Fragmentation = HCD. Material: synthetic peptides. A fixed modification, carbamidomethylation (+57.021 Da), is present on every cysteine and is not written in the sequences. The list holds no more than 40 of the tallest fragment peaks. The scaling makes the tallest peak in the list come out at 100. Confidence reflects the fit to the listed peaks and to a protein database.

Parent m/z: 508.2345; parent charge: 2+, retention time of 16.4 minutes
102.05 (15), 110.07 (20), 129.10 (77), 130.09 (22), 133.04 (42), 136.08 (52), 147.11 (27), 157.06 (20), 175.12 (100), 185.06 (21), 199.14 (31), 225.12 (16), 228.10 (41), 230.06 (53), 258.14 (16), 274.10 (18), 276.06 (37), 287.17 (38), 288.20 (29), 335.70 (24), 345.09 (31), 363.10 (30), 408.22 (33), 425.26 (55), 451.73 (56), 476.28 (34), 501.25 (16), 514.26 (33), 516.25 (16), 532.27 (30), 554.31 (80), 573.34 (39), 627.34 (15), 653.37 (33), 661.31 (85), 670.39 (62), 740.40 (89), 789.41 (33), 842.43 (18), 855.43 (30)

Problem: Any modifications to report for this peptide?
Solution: No modification to report.

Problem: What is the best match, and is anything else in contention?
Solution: CDSVEHLR (confidence 0.99)

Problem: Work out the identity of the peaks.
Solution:
* 102.05 = immonium E
* 110.07 = immonium H
* 133.04 = a1
* 175.12 = y1
* 276.06 = b2
* 288.20 = y2
* 345.09 = b3-18
* 363.10 = b3
* 425.26 = y3
* 554.31 = y4
* 653.37 = y5
* 740.40 = y6
* 855.43 = y7

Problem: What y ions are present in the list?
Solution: y1, y2, y3, y4, y5, y6 and y7.

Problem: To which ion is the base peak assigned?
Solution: The ion at m/z 175.12 is y1, corresponding to the last residue (R), charge 1+.

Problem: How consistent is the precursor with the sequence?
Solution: m/z calculated: 508.2349. Resulting error: -0.8 ppm.